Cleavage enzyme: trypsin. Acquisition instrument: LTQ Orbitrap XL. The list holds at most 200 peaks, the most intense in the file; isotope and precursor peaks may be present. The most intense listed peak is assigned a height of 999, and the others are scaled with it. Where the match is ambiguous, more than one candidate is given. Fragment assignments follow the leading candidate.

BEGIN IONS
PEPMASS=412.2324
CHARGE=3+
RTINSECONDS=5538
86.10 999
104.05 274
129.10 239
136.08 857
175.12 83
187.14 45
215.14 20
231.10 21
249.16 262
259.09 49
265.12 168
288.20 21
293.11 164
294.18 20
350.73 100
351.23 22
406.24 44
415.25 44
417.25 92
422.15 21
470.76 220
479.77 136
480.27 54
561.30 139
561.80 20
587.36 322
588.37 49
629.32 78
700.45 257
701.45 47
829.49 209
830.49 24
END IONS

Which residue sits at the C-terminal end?
Arginine, written R.

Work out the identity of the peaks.
86.10 imm(L/I), 136.08 imm(Y), 587.36 y5, 249.16 a2, 700.45 y6, 470.76 y8-H2O²⁺, 829.49 y7, 265.12 internal YE-CO, 293.11 internal YE, 561.30 y9²⁺, 479.77 y8²⁺, 350.73 y6²⁺, 417.25 y3, 175.12 y1, 480.27 y8²⁺ iso1, 259.09 internal EE, 588.37 y5 iso1, 701.45 y6 iso1, 406.24 y7-H2O²⁺, 415.25 y7²⁺, 830.49 y7 iso1, 351.23 y6²⁺ iso1, 231.10 internal EE-CO, 422.15 internal YEE, 561.80 y9²⁺ iso1, 294.18 y5²⁺

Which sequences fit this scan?
LYEELGLNKR
Confidence in the match: 0.99
Other contenders: nothing close

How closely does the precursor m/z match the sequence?
Against the calculated m/z of 412.2312, the error is +2.9 ppm.

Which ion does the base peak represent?
m/z 86.10 is imm(L/I): the immonium ion of leucine or isoleucine.